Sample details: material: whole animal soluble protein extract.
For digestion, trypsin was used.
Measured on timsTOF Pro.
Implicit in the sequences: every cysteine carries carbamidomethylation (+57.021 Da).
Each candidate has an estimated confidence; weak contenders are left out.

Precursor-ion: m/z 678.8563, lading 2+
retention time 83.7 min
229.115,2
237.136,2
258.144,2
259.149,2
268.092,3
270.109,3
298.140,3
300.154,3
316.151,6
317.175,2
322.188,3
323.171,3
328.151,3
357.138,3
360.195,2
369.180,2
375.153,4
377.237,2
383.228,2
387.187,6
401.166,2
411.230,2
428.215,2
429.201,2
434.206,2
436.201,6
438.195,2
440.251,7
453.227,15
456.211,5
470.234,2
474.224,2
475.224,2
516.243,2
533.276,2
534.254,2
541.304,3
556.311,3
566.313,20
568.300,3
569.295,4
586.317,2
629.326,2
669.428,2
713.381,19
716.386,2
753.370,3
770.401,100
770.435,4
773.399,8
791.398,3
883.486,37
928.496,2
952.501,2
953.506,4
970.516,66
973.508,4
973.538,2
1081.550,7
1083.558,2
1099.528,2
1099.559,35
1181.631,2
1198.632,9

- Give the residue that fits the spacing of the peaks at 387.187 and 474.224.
  The gap equals 87.037 and corresponds to serine (S), which has a residue mass of 87.032.

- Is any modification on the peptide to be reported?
  None.

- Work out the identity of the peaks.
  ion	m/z
b3	258.14
int. VES-H2O	298.14
int. AVE	300.15
int. VES	316.15
y2	322.19
b4-H2O	369.18
b4	387.19
y3-NH3	436.20
y3	453.23
b5-H2O	456.21
b5	474.22
y4	566.31
b6-H2O	569.30
y5	713.38
y6-NH3	753.37
y6	770.40
b8	791.40
y7	883.49
y8-H2O	952.50
y8	970.52
y9-H2O	1081.55
y9	1099.56
y10	1198.63

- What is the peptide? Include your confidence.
  SAVESLGFLMFR
Posterior probability: 99%